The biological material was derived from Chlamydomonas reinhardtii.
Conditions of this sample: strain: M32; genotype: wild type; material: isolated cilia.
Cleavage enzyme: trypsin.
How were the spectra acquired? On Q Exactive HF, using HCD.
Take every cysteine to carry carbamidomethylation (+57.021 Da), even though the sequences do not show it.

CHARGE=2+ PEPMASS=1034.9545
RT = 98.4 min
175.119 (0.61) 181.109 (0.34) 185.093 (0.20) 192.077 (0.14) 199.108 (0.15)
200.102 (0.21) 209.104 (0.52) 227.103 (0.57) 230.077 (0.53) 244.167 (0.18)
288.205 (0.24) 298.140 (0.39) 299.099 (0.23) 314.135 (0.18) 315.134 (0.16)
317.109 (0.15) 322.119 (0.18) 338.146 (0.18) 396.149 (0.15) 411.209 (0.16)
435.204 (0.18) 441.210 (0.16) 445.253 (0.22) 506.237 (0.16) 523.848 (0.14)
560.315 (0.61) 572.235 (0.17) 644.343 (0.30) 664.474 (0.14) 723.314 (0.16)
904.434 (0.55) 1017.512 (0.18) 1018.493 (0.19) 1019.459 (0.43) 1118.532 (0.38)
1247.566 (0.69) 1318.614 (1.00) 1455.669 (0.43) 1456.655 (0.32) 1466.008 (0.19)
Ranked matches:
  NDSPEAHAEVDEMAQAQAR - 0.99
PTMs: none | Molecular formula: C82H129N27O34S | Error: +1.4 ppm | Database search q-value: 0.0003 | Organism: Chlamydomonas reinhardtii | Specificity: one end was not made by the enzyme | Stretches of unproven order: N1-D2, P4-A6, E12-M13, A14-Q15, A16-A18
Ions assigned:
175.119 (0.61)(y1) 181.109 (0.34)(int. AH-CO) 185.093 (0.20)(int. SP) 192.077 (0.14)(none) 199.108 (0.15)(int. PE-CO)
200.102 (0.21)(int. AQ) 209.104 (0.52)(int. AH) 227.103 (0.57)(int. PE) 230.077 (0.53)(b2) 244.167 (0.18)(none)
288.205 (0.24)(none) 298.140 (0.39)(int. PEA) 299.099 (0.23)(b3-H2O) 314.135 (0.18)(int. SPE) 315.134 (0.16)(none)
317.109 (0.15)(b3) 322.119 (0.18)(none) 338.146 (0.18)(int. EAH) 396.149 (0.15)(b4-H2O) 411.209 (0.16)(none)
435.204 (0.18)(none) 441.210 (0.16)(none) 445.253 (0.22)(y4) 506.237 (0.16)(int. PEAHA) 523.848 (0.14)(none)
560.315 (0.61)(none) 572.235 (0.17)(none) 644.343 (0.30)(y6) 664.474 (0.14)(none) 723.314 (0.16)(none)
904.434 (0.55)(y8) 1017.512 (0.18)(none) 1018.493 (0.19)(none) 1019.459 (0.43)(y9) 1118.532 (0.38)(y10)
1247.566 (0.69)(y11) 1318.614 (1.00)(y12) 1455.669 (0.43)(y13) 1456.655 (0.32)(none) 1466.008 (0.19)(none)